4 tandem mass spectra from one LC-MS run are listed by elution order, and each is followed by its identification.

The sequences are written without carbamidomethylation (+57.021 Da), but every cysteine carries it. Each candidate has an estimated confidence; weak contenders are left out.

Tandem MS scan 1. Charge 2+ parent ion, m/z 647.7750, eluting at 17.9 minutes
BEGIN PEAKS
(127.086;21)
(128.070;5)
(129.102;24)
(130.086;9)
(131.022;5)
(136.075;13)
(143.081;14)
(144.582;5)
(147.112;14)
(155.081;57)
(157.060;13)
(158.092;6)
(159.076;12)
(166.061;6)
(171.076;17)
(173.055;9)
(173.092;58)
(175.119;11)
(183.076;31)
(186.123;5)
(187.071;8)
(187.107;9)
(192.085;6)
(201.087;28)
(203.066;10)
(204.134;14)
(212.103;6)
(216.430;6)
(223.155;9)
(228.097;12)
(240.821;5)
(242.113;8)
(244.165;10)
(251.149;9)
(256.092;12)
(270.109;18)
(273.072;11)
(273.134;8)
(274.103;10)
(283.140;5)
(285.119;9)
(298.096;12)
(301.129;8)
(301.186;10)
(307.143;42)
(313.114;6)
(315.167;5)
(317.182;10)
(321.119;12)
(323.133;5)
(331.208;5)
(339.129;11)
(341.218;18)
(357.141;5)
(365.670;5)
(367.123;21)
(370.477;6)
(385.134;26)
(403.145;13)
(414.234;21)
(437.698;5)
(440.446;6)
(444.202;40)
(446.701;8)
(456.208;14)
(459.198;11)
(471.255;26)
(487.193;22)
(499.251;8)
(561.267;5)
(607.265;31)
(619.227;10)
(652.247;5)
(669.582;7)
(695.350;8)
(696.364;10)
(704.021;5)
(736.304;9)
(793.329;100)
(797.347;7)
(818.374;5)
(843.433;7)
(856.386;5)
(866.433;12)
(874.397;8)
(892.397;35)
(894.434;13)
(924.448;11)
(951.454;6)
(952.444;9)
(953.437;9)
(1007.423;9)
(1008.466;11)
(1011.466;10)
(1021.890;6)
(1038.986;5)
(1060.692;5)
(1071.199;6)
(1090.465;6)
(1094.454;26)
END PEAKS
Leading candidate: EASDVGEYHCK (prob. 99%)
PTMs: only the fixed ones | Matched intensity: 44% | Protein's organism: Homo sapiens | Neutral mass: 1293.535 Da | Order not fixed by the main ion series: E1-A2
Peak labels: y1 = 147.112 | y2 = 307.143 | y3 = 444.202 | y4 = 607.265 | y5 = 736.304 | y6 = 793.329 | y7 = 892.397 | y7++ = 446.701 | y8 = 1007.423 | y9 = 1094.454 | b2 = 201.087 | b4 = 403.145 | y1-H2O = 129.102 | y1-NH3 = 130.086 | y7-H2O++ = 437.698 | b2-H2O = 183.076 | b3-H2O = 270.109 | b4-H2O = 385.134 | a2 = 173.092 | int. ASD-H2O = 256.092 | int. ASD = 274.103 | int. GEYH = 487.193 | imm(Y) = 136.075

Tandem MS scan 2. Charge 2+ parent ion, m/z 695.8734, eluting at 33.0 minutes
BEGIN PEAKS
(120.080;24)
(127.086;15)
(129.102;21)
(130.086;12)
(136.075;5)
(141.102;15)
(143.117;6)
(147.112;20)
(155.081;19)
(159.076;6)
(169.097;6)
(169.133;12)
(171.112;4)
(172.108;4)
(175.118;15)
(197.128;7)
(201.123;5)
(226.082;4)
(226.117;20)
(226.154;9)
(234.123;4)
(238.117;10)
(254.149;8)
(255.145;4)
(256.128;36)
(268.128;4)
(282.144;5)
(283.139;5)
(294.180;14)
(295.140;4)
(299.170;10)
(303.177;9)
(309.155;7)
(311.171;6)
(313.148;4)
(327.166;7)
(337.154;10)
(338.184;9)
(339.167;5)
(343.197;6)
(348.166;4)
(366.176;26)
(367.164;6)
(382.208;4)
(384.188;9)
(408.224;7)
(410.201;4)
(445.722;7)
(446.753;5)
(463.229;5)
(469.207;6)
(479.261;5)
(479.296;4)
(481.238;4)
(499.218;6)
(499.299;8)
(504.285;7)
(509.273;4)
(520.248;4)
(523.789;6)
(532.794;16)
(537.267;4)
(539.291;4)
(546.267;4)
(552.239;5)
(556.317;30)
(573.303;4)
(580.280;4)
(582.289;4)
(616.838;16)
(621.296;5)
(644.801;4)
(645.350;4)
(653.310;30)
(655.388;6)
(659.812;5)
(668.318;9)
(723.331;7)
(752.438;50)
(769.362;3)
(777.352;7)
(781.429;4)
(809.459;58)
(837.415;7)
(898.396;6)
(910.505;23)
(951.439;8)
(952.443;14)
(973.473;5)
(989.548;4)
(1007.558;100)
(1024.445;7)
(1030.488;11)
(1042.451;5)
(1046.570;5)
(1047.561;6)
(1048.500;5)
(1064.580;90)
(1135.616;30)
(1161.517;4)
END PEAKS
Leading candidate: TGPAGPTGPVGPVGAR (prob. 99%)
PTMs: none | Matched intensity: 65% | Neutral mass: 1389.732 Da | Order not fixed by the main ion series: P12-V13, G14-A15
Peak labels: y1 = 175.118 | y3 = 303.177 | y5 = 499.299 | y6 = 556.317 | y7 = 655.388 | y8 = 752.438 | y9 = 809.459 | y10 = 910.505 | y11 = 1007.558 | y11++ = 504.285 | y12 = 1064.580 | y12++ = 532.794 | y13 = 1135.616 | y14++ = 616.838 | y15++ = 645.350 | b2 = 159.076 | b3 = 256.128 | b4 = 327.166 | b5 = 384.188 | b6 = 481.238 | b7 = 582.289 | y6-NH3 = 539.291 | y10-H2O++ = 446.753 | y11-H2O = 989.548 | y12-H2O = 1046.570 | y12-NH3 = 1047.561 | y12-H2O++ = 523.789 | b3-H2O = 238.117 | b4-H2O = 309.155 | b5-H2O = 366.176 | b6-H2O = 463.229 | b8-H2O = 621.296 | a4 = 299.170 | int. GP-CO = 127.086 | int. PA-CO = 141.102 | int. GP = 155.081 | int. PA = 169.097 | int. PV-CO = 169.133 | int. PV = 197.128 | int. GPA = 226.117 | int. GPV = 254.149 | int. GPAG = 283.139 | int. GPVG = 311.171 | int. GPTG = 313.148 | int. PTGPVG = 509.273

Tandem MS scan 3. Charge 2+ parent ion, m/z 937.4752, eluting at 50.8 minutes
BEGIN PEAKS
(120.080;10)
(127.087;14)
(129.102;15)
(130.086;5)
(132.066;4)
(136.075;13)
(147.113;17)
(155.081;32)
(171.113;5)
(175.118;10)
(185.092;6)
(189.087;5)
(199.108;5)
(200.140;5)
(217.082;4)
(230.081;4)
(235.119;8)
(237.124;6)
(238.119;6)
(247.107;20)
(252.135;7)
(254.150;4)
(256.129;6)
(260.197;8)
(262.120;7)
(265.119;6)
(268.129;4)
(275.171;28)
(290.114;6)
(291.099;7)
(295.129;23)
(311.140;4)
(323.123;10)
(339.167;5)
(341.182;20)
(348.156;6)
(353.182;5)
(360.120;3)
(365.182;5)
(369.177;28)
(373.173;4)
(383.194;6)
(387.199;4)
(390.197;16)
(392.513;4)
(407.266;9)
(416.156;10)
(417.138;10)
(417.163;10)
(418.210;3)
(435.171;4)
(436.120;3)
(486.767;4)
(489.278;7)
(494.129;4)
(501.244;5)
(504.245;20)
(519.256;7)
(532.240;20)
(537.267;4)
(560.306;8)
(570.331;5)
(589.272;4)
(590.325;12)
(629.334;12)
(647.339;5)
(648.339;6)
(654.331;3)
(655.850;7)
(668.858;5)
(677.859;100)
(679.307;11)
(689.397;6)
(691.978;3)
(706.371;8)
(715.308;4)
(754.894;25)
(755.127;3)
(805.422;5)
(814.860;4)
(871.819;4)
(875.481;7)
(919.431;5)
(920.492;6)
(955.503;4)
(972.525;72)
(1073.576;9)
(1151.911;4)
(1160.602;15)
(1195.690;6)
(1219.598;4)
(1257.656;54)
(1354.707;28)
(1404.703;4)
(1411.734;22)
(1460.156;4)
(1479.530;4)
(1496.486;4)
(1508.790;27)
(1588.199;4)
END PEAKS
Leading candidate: YTTPGPPSTPWVTNVTR (prob. 99%)
PTMs: none | Matched intensity: 56% | Protein's organism: Homo sapiens | Neutral mass: 1872.936 Da | Order not fixed by the main ion series: Y1-T2, N14-T16
Peak labels: y1 = 175.118 | y4 = 489.278 | y5 = 590.325 | y6 = 689.397 | y7 = 875.481 | y8 = 972.525 | y8++ = 486.767 | y9 = 1073.576 | y10 = 1160.602 | y11 = 1257.656 | y11++ = 629.334 | y12 = 1354.707 | y12++ = 677.859 | y13 = 1411.734 | y13++ = 706.371 | y14 = 1508.790 | y14++ = 754.894 | y15++ = 805.422 | b2 = 265.119 | y8-NH3 = 955.503 | y12-H2O++ = 668.858 | b2-H2O = 247.107 | b3-H2O = 348.156 | a2 = 237.124 | int. PG-CO = 127.087 | int. PG = 155.081 | int. TP-CO = 171.113 | int. PS = 185.092 | int. ST = 189.087 | int. TP = 199.108 | int. TPG-H2O = 238.119 | int. PGP = 252.135 | int. TPG = 256.129 | int. GPPS = 339.167 | int. TPGP = 353.182 | int. PPST = 383.194 | int. WVTN = 501.244 | int. PGPPST = 537.267 | imm(Y) = 136.075

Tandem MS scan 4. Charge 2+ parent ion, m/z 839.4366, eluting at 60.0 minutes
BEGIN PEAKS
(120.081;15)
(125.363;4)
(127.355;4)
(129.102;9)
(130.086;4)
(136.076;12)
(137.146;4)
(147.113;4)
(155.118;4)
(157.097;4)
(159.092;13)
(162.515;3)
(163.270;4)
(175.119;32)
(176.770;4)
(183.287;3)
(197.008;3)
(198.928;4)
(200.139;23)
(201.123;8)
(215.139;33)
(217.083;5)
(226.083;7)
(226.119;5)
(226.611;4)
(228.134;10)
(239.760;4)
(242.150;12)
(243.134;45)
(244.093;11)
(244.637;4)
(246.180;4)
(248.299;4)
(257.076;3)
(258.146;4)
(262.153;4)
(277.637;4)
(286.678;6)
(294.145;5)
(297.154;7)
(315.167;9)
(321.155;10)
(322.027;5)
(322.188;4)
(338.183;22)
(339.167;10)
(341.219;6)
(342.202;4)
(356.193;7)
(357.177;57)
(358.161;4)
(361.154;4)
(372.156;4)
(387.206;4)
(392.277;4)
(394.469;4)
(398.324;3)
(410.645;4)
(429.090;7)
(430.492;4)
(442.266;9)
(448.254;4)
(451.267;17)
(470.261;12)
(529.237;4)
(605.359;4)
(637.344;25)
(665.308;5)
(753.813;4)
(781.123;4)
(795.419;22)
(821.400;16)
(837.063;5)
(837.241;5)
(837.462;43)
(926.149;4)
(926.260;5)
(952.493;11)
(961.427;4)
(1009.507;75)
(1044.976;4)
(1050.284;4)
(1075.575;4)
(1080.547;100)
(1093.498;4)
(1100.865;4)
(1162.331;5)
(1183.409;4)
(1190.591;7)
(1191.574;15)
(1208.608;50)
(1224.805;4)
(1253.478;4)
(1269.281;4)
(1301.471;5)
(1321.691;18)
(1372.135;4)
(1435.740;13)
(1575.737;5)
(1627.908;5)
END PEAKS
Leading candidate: LENLQAGDSIWIYR (prob. 99%)
PTMs: none | Matched intensity: 67% | Protein's organism: Homo sapiens | Neutral mass: 1676.859 Da | Order not fixed by the main ion series: L1-E2, S9-I10
Peak labels: y1 = 175.119 | y2 = 338.183 | y3 = 451.267 | y4 = 637.344 | y6 = 837.462 | y7 = 952.493 | y8 = 1009.507 | y9 = 1080.547 | y10 = 1208.608 | y11 = 1321.691 | y12 = 1435.740 | b2 = 243.134 | b3 = 357.177 | b4 = 470.261 | y2-NH3 = 321.155 | y10-H2O = 1190.591 | y10-NH3 = 1191.574 | b3-H2O = 339.167 | a2 = 215.139 | a4 = 442.266 | int. NL-CO = 200.139 | int. SI = 201.123 | int. EN-H2O = 226.083 | int. NL = 228.134 | int. LQ = 242.150 | int. EN = 244.093 | int. NLQ = 356.193 | imm(Y) = 136.076 | imm(W) = 159.092

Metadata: Taxonomy: Homo sapiens. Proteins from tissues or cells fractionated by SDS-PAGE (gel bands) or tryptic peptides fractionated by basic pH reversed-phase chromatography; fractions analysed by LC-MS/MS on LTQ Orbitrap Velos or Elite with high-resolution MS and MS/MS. The sample: clinical group: histologically normal; time: adult; material: esophagus; extract: basic reversed-phase peptide fractionation; method: basic reversed-phase fractionation, LTQ Orbitrap Elite; fraction: 16. These are HCD spectra.